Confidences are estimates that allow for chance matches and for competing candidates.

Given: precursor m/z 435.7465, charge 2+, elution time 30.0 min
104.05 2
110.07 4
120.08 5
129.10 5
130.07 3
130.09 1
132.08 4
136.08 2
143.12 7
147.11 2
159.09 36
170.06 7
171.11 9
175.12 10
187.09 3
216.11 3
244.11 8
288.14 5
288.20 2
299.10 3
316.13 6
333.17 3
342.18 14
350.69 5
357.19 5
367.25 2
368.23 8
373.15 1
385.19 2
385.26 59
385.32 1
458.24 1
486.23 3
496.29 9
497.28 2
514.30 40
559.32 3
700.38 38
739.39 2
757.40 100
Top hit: LGWEPLR (high, 99%)
Formula: C41H63N11O10
Calculated mass: 869.4759 Da
Intensity explained: 87%
Protein: Aldehyde dehydrogenase (Pyrroloquinoline-quinone) (Celly_2800, F0RB40)
Location: 121-127
Precursor neutral mass: 869.478 Da
Peak labels:
104.05 2 n/a
110.07 4 n/a
120.08 5 n/a
129.10 5 n/a
130.07 3 n/a
130.09 1 n/a
132.08 4 n/a
136.08 2 n/a
143.12 7 a(2)
147.11 2 n/a
159.09 36 imm. W
170.06 7 n/a
171.11 9 b(2)
175.12 10 y(1)
187.09 3 n/a
216.11 3 n/a
244.11 8 internal GW
288.14 5 internal WE-CO
288.20 2 y(2)
299.10 3 n/a
316.13 6 internal WE
333.17 3 n/a
342.18 14 y(5)-NH3(2+)
350.69 5 y(5)(2+)
357.19 5 b(3)
367.25 2 y(3)-H2O
368.23 8 y(3)-NH3
373.15 1 internal GWE
385.19 2 n/a
385.26 59 y(3)
385.32 1 n/a
458.24 1 a(4)
486.23 3 b(4)
496.29 9 y(4)-H2O
497.28 2 n/a
514.30 40 y(4)
559.32 3 n/a
700.38 38 y(5)
739.39 2 y(6)-H2O
757.40 100 y(6)

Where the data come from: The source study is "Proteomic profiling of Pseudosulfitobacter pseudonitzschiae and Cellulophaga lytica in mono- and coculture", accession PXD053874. Species listed for the study: Cellulophaga lytica and Pseudosulfitobacter pseudonitzschiae. Sample details: material: cells from agar colonies; medium: RMAR agar (1.2% agar). Enzyme used for proteolysis: trypsin. Fragmentation by HCD; spectra measured on Orbitrap Exploris 480.